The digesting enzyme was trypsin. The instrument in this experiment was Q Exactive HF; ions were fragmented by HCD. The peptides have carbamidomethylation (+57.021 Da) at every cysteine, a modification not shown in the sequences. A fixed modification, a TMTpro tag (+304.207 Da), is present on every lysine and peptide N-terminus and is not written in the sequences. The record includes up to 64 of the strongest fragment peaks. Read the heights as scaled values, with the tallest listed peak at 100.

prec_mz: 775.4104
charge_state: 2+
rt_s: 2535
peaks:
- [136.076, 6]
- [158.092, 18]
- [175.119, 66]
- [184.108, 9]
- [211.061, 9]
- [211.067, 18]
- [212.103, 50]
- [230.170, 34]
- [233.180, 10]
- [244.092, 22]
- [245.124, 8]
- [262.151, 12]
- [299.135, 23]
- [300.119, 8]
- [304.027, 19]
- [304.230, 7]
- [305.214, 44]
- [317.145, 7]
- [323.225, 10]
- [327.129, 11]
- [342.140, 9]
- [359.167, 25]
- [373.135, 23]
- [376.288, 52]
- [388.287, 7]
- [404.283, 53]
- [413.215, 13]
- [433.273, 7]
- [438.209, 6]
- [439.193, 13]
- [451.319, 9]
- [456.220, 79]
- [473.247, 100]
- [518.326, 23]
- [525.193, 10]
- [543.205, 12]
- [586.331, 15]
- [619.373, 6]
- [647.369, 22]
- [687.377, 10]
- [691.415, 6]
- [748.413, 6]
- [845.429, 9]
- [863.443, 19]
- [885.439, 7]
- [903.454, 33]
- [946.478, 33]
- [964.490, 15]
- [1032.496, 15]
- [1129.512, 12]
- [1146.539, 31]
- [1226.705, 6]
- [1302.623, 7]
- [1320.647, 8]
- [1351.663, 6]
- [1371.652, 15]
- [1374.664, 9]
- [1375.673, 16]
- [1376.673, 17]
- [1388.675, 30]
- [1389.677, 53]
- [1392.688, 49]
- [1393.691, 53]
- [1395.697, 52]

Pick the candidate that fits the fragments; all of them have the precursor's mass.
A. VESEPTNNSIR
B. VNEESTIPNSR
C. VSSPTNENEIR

Which one? B, VNEESTIPNSR. Matched b and y ions: 3 for A, 13 for B and 4 for C.

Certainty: very high, 99%
Annotated peaks: 175.119: y1 | 262.151: y2 | 473.247: y4 | 586.331: y5 | 687.377: y6 | 903.454: y8 | 1032.496: y9 | 1146.539: y10 | 404.283: b1 | 518.326: b2 | 647.369: b3 | 863.443: b5 | 964.490: b6 | 158.092: y1-NH3 | 245.124: y2-NH3 | 359.167: y3-NH3 | 456.220: y4-NH3 | 885.439: y8-H2O | 1129.512: y10-NH3 | 845.429: b5-H2O | 946.478: b6-H2O | 376.288: a1 | 619.373: a3 | 184.108: int PN-CO | 212.103: int PN | 244.092: int NE | 299.135: int PNS | 373.135: int NEE | 305.214: whole tag